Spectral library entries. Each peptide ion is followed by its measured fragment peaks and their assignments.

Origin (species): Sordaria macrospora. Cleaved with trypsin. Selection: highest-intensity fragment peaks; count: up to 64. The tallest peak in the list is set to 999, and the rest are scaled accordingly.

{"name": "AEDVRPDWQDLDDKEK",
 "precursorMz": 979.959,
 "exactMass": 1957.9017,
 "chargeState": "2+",
 "ions": [[1683.77, 175, "b14"], [1572.69, 36], [1555.66, 803, "b13"], [1457.66, 23], [1440.64, 783, "b12"], [1388.65, 231, "y11"], [1370.63, 37, "y11-H2O"], [1368.66, 34], [1325.61, 205, "b11"], [1242.54, 29], [1240.56, 191], [1212.53, 843, "b10"], [1176.55, 569, "y9"], [1158.54, 63, "y9-H2O"], [1141.51, 28], [1125.54, 172], [1113.48, 27], [1097.50, 184, "b9"], [1069.51, 24, "a9"], [1030.44, 34], [1012.43, 32], [985.42, 26], [970.95, 419, "prec-H2O 2+"], [969.44, 93, "b8"], [962.44, 48], [915.92, 173], [906.90, 476, "b15 2+"], [898.41, 34], [897.90, 144, "b15-H2O 2+"], [897.42, 134], [879.92, 119, "y14 2+"], [870.92, 29, "y14-H2O 2+"], [862.41, 104, "y7"], [833.38, 28, "b14-H2O 2+"], [822.41, 999, "y13 2+"], [813.40, 104, "y13-H2O 2+"], [783.36, 855, "b7"], [772.88, 27, "y12 2+"], [749.35, 88], [747.39, 415, "y6"], [729.38, 24, "y6-H2O"], [634.30, 116, "y5"], [601.29, 29], [583.28, 26], [573.28, 24], [571.28, 265, "b5"], [519.28, 480, "y4"], [468.26, 124, "internal-DVRP"], [404.25, 370, "y3"], [387.19, 25], [386.24, 43, "y3-H2O"], [373.17, 70, "internal-DKE"], [359.16, 26, "internal-DDK"], [316.11, 71, "b3"], [301.82, 83], [276.15, 182, "y2"], [258.14, 156, "y2-H2O"], [244.13, 91, "internal-DK"], [240.13, 64], [239.15, 41], [226.12, 84], [201.09, 26, "b2"], [197.11, 64], [147.11, 48, "y1"]]}
Confidence: 99%

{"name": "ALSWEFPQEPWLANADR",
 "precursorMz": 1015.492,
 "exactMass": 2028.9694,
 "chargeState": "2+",
 "ions": [[1758.79, 12], [1572.75, 114, "y13"], [1444.67, 31], [1443.71, 253, "y12"], [1425.67, 11], [1297.62, 102], [1296.64, 999, "y11"], [1279.59, 31], [1278.62, 11, "y11-H2O"], [1199.59, 56], [1182.54, 23], [1122.51, 29], [1112.64, 11], [1071.52, 72, "y9"], [942.48, 355, "y8"], [768.37, 11], [734.35, 17, "b6"], [722.35, 37, "y12 2+"], [716.34, 30, "b6-H2O"], [706.36, 16, "a6"], [689.32, 11], [659.35, 41, "y6"], [648.82, 44, "y11 2+"], [621.26, 24], [603.26, 40], [587.28, 31, "b5"], [569.27, 29, "b5-H2O"], [559.29, 16, "a5"], [550.23, 17, "internal-SWEF"], [546.26, 71, "y5"], [542.26, 10], [532.22, 31], [502.23, 20, "internal-EFPQ"], [475.23, 45, "y4"], [474.20, 36], [463.20, 23, "internal-WEF"], [440.23, 24, "b4-H2O"], [403.16, 67, "internal-SWE"], [385.15, 31, "internal-SWE-H2O"], [361.18, 20, "y3"], [355.16, 53, "internal-PQE"], [316.13, 34, "internal-WE"], [274.12, 76, "internal-SW"], [272.16, 25, "b3"], [246.12, 38, "internal-SW-CO"], [228.11, 12], [226.12, 20, "internal-PQ"], [185.13, 27, "b2"], [175.12, 42, "y1"], [159.09, 86, "immonium W"], [157.13, 19, "a2"]]}
Confidence: 99%

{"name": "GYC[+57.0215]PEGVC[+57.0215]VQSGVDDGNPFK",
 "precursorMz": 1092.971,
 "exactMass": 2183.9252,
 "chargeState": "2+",
 "ions": [[1805.82, 820], [1804.80, 186, "y17"], [1787.76, 58], [1708.75, 86], [1707.68, 45], [1642.81, 51], [1579.73, 490], [1578.74, 232, "y15"], [1522.67, 197], [1521.72, 59, "y14"], [1513.77, 193], [1456.74, 104], [1422.63, 999, "y13"], [1415.57, 121], [1414.54, 42], [1405.58, 126], [1262.60, 380, "y12"], [1260.62, 42], [1243.53, 62], [1163.54, 286, "y11"], [1147.52, 447], [1146.50, 371, "y11-NH3"], [1128.49, 118], [1035.47, 800, "y10"], [1018.44, 50, "y10-NH3"], [983.41, 130], [974.42, 51, "y18-NH3 2+"], [948.44, 408, "y9"], [904.47, 66], [903.41, 639], [902.90, 112, "y17 2+"], [792.35, 323, "y7"], [774.32, 46], [770.34, 51], [763.30, 152, "b7"], [745.30, 76, "b7-H2O"], [677.32, 341, "y6"], [662.34, 52], [642.29, 117, "internal-PEGVC[+57.0215]V"], [562.30, 505, "y5"], [543.22, 289, "internal-PEGVC[+57.0215]"], [515.22, 141], [498.20, 50], [444.15, 106, "internal-C[+57.0215]PEG"], [435.17, 46], [391.23, 672, "y3"], [387.13, 187, "internal-C[+57.0215]PE"], [383.19, 253, "internal-PEGV"], [381.12, 389, "b3"], [358.16, 87], [355.20, 188], [353.13, 39, "a3"], [301.15, 77], [294.18, 39, "y2"], [290.11, 53], [284.12, 231, "internal-PEG"], [258.09, 85, "internal-C[+57.0215]P"], [238.12, 95], [227.10, 101, "internal-PE"], [221.09, 121, "b2"], [217.13, 66], [201.12, 39], [199.11, 43, "internal-PE-CO"], [193.10, 143, "a2"]]}
Confidence: 99%

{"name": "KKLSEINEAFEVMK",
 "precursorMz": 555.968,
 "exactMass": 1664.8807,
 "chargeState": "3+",
 "ions": [[996.53, 79, "b9-NH3"], [978.42, 69], [968.44, 49], [967.45, 394, "y8"], [950.43, 108, "y8-NH3"], [942.52, 50, "b8"], [853.41, 466, "y7"], [835.40, 136, "y7-H2O"], [834.47, 73], [829.45, 33], [813.48, 117, "b7"], [796.46, 39, "b7-NH3"], [779.42, 51], [724.37, 859, "y6"], [700.41, 61], [699.44, 206, "b6"], [690.30, 38], [683.37, 83], [682.41, 34, "b6-NH3"], [681.43, 72, "b6-H2O"], [671.44, 64, "a6"], [653.33, 999, "y5"], [591.24, 47], [586.36, 369, "b5"], [568.34, 82, "b5-H2O"], [551.32, 50], [506.26, 349, "y4"], [488.25, 88, "y4-H2O"], [477.20, 56, "internal-EAFE"], [459.19, 35], [447.22, 74, "internal-AFEV"], [377.22, 314, "y3"], [376.19, 185, "internal-FEV"], [370.28, 75, "b3"], [352.27, 45, "b3-H2O"], [348.16, 149, "internal-EAF"], [336.23, 189], [330.17, 62, "internal-LSE"], [327.71, 76], [327.22, 35], [327.17, 33, "y5 2+"], [315.13, 68, "internal-NEA"], [312.16, 55, "internal-LSE-H2O"], [278.15, 441, "y2"], [277.12, 244, "internal-FE"], [260.14, 42, "y2-H2O"], [257.20, 66, "b2"], [249.16, 66], [249.12, 45, "internal-FE-CO"], [244.09, 120, "internal-NE"], [229.12, 54, "internal-EV"], [228.13, 54, "internal-IN"], [226.08, 76, "internal-NE-H2O"], [219.11, 66, "internal-AF"], [217.08, 75, "internal-SE"], [216.10, 53, "internal-NE-CO"], [201.12, 51, "internal-LS"], [196.77, 70], [191.12, 49, "internal-AF-CO"], [147.11, 233, "y1"], [136.08, 71], [130.09, 143, "y1-NH3"], [129.10, 311, "b2 2+"], [120.08, 150]]}
Confidence: 99%

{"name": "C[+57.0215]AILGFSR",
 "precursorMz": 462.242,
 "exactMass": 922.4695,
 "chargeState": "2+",
 "ions": [[763.44, 139, "y7"], [741.01, 15], [692.41, 699, "y6"], [652.36, 15], [579.32, 999, "y5"], [573.84, 13], [562.31, 23], [466.24, 706, "y4"], [453.24, 15, "prec-H2O 2+"], [449.22, 11, "y4-NH3"], [431.21, 16], [409.22, 44, "y3"], [359.03, 14], [345.16, 453, "b3"], [328.14, 11], [327.15, 22, "b3-H2O"], [317.17, 75, "a3"], [301.83, 36], [301.79, 36], [300.14, 20], [299.15, 10], [290.17, 11, "y5 2+"], [262.15, 47, "y2"], [245.12, 44, "y2-NH3"], [232.08, 782, "b2"], [215.05, 37], [214.06, 56, "b2-H2O"], [204.08, 726, "a2"], [201.12, 21], [199.18, 44], [187.05, 69], [186.07, 19], [175.12, 78, "y1"], [175.07, 14], [171.11, 20, "internal-LG"], [161.04, 13], [159.06, 17], [158.09, 20, "y1-NH3"], [147.11, 13], [143.12, 37, "internal-LG-CO"], [141.07, 171], [139.12, 83], [136.08, 12], [133.04, 176, "a1"], [129.10, 55], [126.48, 13], [126.46, 13], [120.08, 41, "immonium F"], [113.07, 74], [112.09, 10, "immonium R-NH3"], [110.07, 12], [101.03, 10], [86.10, 290, "immonium L/I"], [84.08, 24], [79.38, 11], [72.08, 25], [69.07, 11]]}
Confidence: 99%

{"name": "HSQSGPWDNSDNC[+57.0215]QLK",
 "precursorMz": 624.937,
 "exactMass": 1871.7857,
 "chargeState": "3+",
 "ions": [[1374.73, 277], [1263.50, 40], [1093.45, 137, "y9"], [1076.43, 273, "y9-NH3"], [1059.40, 41], [1049.50, 42], [1018.52, 97], [979.44, 167], [978.42, 111, "y8"], [961.40, 175, "y8-NH3"], [931.51, 189], [896.37, 160], [895.36, 102, "b8"], [880.94, 91], [864.39, 303, "y7"], [845.43, 225], [818.42, 999], [817.42, 524], [781.37, 102], [780.34, 124, "b7"], [777.35, 321, "y6"], [766.31, 44], [752.35, 220, "a7"], [723.88, 117], [723.39, 77], [716.37, 248], [688.37, 87], [663.33, 37], [662.34, 173, "y5"], [645.29, 36, "y5-NH3"], [594.27, 42, "b6"], [587.32, 372], [548.28, 115, "y4"], [497.21, 853, "b5"], [479.20, 221, "b5-H2O"], [440.19, 47, "b4"], [422.18, 40, "b4-H2O"], [417.22, 270], [414.20, 90], [404.21, 88], [399.16, 79, "internal-PWD"], [396.19, 40], [386.20, 83], [377.18, 46], [319.12, 37], [305.13, 56], [301.12, 200], [284.14, 87], [283.10, 94], [260.20, 77, "y2"], [259.12, 171], [256.14, 60], [232.14, 46], [232.09, 88], [225.10, 113, "b2"], [196.55, 96], [185.13, 54], [173.13, 95], [159.09, 153, "immonium W"], [157.13, 80], [147.11, 172, "y1"], [145.06, 68], [130.09, 88, "y1-NH3"], [129.10, 157, "y1-H2O"]]}
Confidence: 99%